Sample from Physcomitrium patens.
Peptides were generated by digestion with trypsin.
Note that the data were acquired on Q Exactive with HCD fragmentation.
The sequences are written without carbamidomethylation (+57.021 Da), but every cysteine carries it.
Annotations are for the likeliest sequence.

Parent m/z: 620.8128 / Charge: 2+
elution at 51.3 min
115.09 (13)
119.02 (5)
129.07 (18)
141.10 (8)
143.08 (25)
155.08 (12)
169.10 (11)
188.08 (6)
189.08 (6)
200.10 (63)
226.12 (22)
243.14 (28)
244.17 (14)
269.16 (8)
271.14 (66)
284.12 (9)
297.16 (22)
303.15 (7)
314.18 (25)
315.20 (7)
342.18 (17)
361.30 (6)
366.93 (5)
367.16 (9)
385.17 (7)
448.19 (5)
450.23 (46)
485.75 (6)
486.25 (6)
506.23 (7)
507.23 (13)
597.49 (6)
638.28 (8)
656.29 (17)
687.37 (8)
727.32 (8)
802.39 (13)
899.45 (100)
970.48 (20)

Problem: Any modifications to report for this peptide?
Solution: No modifications to list.

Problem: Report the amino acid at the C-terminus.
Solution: Residue: lysine (K).

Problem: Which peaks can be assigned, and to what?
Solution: 115.09 a(2), 129.07 internal AG, 141.10 internal AP-CO, 143.08 b(2), 169.10 internal AP, 200.10 b(3), 243.14 a(4), 244.17 y(2), 271.14 b(4), 284.12 internal APD, 297.16 internal GAAP, 314.18 a(5), 315.20 y(3), 342.18 b(5), 450.23 y(9)^2, 485.75 y(10)^2, 486.25 y(10)^2 isotope, 687.37 y(7), 802.39 y(8), 899.45 y(9), 970.48 y(10)

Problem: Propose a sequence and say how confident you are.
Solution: AAGAAPDATAEAPK (confidence 99%)